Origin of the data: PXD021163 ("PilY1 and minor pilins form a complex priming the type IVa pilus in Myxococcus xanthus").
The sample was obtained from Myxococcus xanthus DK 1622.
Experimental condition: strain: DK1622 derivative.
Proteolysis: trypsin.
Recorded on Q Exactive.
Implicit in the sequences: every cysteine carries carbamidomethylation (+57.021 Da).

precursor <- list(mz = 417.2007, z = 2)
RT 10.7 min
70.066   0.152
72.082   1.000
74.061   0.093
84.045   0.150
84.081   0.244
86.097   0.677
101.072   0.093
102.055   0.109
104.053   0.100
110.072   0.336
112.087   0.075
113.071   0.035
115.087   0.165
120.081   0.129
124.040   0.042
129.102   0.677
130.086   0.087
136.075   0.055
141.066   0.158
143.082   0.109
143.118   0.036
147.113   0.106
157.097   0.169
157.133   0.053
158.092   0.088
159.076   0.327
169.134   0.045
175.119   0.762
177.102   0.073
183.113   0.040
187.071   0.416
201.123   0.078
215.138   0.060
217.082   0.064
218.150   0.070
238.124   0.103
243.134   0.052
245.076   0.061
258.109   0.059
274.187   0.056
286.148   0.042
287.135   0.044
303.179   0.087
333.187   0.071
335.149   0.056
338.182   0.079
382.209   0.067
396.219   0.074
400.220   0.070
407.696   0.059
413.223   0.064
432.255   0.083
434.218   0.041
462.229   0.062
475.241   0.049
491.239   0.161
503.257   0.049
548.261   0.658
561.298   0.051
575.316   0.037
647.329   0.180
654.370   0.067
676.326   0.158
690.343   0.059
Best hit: GEVGGMAGR
Confidence: 99%
Formula: C32H56N12O12S
Calculated monoisotopic mass: 832.3861 Da
Protein: Aldehyde dehydrogenase family protein (MXAN_2326, Q1D9X7)
Organism: Myxococcus xanthus
Marked peaks: 72.082 immonium V | 84.045 immonium E-H2O | 102.055 immonium E | 104.053 immonium M | 112.087 immonium R-NH3 | 129.102 int VG-CO | 157.097 int VG | 158.092 y1-NH3 | 159.076 a2 | 175.119 y1 | 187.071 b2 | 286.148 y3-NH3 | 303.179 y3 | 434.218 y4 | 491.239 y5 | 548.261 y6 | 647.329 y7
Likely interfering peptide: AADLASER, charge 2, m/z 416.71; its peaks: 143.082 b2 | 258.109 b3 | 462.229 y4 | 575.316 y5 | 690.343 y6